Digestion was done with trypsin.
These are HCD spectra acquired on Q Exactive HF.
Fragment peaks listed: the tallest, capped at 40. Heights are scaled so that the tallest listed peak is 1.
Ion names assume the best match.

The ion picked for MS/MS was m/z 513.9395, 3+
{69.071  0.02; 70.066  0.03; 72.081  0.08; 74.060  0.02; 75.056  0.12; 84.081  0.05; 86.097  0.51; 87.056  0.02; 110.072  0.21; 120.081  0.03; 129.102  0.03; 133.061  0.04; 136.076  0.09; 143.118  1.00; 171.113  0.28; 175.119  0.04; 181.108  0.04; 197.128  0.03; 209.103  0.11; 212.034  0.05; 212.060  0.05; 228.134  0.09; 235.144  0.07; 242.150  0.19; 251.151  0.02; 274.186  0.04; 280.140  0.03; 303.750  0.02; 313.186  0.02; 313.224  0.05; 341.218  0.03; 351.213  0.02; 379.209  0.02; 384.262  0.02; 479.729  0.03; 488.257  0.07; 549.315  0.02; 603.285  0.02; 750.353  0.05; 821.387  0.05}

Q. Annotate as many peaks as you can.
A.
175.119 → y1 +R
488.257 → y5
603.285 → y6 +D
750.353 → y7 +F
821.387 → y8 +A
479.729 → y9^2 +H
171.113 → b2 +GI
228.134 → b3 +G
341.218 → b4 +L
143.118 → a2
313.224 → a4
181.108 → AH-CO internal
209.103 → AH internal
242.150 → GLA internal
280.140 → AHA internal
379.209 → AVAH internal
72.081 → immonium V
86.097 → immonium L/I
87.056 → immonium N
110.072 → immonium H
120.081 → immonium F

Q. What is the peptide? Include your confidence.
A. GIGLAVAHAFDNAGAR
Estimated confidence: 0.99

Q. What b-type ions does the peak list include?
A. b2, b3 and b4.